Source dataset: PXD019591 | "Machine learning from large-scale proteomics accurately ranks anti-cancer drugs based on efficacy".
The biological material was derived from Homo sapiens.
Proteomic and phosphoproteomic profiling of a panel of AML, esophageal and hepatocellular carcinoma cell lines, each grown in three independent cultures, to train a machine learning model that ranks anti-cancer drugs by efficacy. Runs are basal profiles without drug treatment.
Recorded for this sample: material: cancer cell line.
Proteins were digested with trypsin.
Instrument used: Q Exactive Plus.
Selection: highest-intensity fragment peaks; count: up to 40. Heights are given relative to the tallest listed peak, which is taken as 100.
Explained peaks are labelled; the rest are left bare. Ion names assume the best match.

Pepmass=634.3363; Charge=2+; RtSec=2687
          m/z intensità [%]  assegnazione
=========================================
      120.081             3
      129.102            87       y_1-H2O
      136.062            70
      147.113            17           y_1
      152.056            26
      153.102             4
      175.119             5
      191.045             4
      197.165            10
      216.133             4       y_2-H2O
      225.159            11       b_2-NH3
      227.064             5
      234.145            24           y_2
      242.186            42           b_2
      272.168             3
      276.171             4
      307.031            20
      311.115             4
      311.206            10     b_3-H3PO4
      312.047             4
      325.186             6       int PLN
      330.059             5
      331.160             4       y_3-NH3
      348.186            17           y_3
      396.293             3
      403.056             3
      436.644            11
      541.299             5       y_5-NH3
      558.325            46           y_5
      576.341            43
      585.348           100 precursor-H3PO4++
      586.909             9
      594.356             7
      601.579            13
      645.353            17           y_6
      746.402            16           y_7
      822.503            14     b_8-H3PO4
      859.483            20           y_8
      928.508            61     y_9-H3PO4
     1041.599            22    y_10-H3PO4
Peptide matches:
1. KLS[Phospho]LTSPLNSK | 0.99
Monoisotopic mass: 1266.6585 Da
Bond coverage: 8 of 10
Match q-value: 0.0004
Protein's organism: Homo sapiens